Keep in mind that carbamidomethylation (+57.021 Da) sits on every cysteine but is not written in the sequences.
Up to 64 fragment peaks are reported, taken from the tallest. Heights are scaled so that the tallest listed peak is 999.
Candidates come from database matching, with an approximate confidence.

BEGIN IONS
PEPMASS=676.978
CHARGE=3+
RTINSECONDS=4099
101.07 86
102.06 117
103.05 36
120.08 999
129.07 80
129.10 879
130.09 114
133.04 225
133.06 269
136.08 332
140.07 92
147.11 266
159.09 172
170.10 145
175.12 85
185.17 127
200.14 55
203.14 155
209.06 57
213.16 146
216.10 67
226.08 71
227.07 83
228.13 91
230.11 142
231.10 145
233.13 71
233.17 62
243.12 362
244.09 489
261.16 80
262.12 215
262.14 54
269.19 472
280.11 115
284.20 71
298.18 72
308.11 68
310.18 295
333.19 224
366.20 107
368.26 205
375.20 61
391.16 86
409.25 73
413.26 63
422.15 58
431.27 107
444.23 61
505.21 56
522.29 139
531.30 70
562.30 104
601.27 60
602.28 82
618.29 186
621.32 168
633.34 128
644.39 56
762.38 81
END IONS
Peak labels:
y(1) 147.11
y(2) 333.19
y(4) 562.30
y(5) 633.34
y(6) 762.38
b(2) 244.09
b(3) 391.16
b(4) 505.21
b(5) 618.29
y(1)-H2O 129.10
y(1)-NH3 130.09
y(3)-NH3 444.23
b(2)-H2O 226.08
b(2)-NH3 227.07
b(5)-NH3 601.27
a(2) 216.10
int. FNL 375.20
int. CFN 422.15
Imm-Q 101.07
Imm-E 102.06
Imm-F 120.08
Imm-C(cam) 133.04
Imm-W 159.09
Match: DQFNLVCFNEEATQWK
Match confidence: 99%
Other contenders: -
Calculated mass: 2027.9047 Da
Backbone bonds with an ion: 9 of 15
Measured neutral mass: 2027.912 Da

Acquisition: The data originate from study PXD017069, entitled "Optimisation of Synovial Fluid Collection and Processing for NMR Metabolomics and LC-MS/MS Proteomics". Sample organism: Equus caballus. Recorded for this sample: material: synovial fluid; digestion: Lys-C then trypsin. Proteolytic enzyme: trypsin. The experiment used Q Exactive as its mass spectrometer.